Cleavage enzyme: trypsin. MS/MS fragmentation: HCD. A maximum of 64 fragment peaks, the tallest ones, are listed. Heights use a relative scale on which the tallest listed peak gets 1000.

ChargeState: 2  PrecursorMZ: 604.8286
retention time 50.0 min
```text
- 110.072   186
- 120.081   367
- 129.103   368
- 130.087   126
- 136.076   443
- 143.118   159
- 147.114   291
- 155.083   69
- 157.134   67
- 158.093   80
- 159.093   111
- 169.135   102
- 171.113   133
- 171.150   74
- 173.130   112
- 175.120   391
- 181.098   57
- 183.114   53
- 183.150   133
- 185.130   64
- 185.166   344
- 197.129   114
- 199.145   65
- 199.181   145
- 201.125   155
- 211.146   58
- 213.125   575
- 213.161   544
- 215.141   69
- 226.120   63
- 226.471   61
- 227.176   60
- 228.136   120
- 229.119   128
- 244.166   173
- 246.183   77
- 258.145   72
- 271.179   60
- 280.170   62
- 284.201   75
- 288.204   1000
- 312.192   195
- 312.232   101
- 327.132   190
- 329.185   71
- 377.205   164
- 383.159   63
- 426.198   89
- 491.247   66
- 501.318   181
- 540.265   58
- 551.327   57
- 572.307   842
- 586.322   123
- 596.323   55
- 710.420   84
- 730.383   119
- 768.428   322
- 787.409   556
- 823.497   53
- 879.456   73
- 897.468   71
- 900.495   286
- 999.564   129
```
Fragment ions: 129.103 -> y1-H2O, 130.087 -> y1-NH3, 147.114 -> y1, 185.130 -> a2, 213.125 -> b2, 246.183 -> y2, 284.201 -> a3, 312.192 -> b3, 327.132 -> internal PGGD, 426.198 -> internal PGGDV, 572.307 -> y6, 596.323 -> p-NH3++, 768.428 -> y8, 879.456 -> y9-H2O, 897.468 -> y9
Best hit: (+42.01)-AVVEPVPGGDVK [99%]
Molecular formula: C54H89N13O18
Precursor mass error: -1.8 ppm
Matched intensity: 30%
Bond coverage: 6 of 11
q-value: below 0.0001
Neutral mass: 1207.643 Da
Residues whose order the peaks leave open: A1-V2, P5-V6, P7-D10